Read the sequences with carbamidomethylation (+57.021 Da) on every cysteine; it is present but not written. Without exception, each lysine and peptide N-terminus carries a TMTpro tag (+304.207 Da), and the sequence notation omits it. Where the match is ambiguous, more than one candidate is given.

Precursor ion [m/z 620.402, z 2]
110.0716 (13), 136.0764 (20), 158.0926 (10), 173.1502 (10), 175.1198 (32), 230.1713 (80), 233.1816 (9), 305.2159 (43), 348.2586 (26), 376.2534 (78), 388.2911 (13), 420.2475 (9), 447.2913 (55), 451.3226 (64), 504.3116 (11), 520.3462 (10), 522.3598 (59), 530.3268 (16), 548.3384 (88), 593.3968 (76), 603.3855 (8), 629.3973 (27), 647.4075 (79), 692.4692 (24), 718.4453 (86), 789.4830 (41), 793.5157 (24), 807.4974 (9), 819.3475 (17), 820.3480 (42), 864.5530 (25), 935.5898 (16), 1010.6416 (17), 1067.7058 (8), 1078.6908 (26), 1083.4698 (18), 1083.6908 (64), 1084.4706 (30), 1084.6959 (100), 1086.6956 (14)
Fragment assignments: y1 +K 451.3226 | y2 +A 522.3598 | y3 +A 593.3968 | y4 +V 692.4692 | y5 +T 793.5157 | y6 +A 864.5530 | b1 +A 376.2534 | b2 +A 447.2913 | b3 +T 548.3384 | b4 +V 647.4075 | b5 +A 718.4453 | b6 +A 789.4830 | b3-H2O 530.3268 | b4-H2O 629.3973 | a1 348.2586 | a3 520.3462 | cleaved tag 305.2159
Matches:
- AATVAAK (0.99)
Elemental formula: C43[13C]14H100N10[15N]4O15
Calculated mass: 1238.7844 Da
Bonds covered: 6 of 6
Protein: Microtubule-associated protein 1S (Map1s, Q8C052)
Order taken from the database: none

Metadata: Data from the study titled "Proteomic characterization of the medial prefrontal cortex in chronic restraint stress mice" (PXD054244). Species: Mus musculus. Recorded for this sample: material: medial prefrontal cortex. Digestion protease: trypsin. Mass spectrometer used: Orbitrap Fusion Lumos.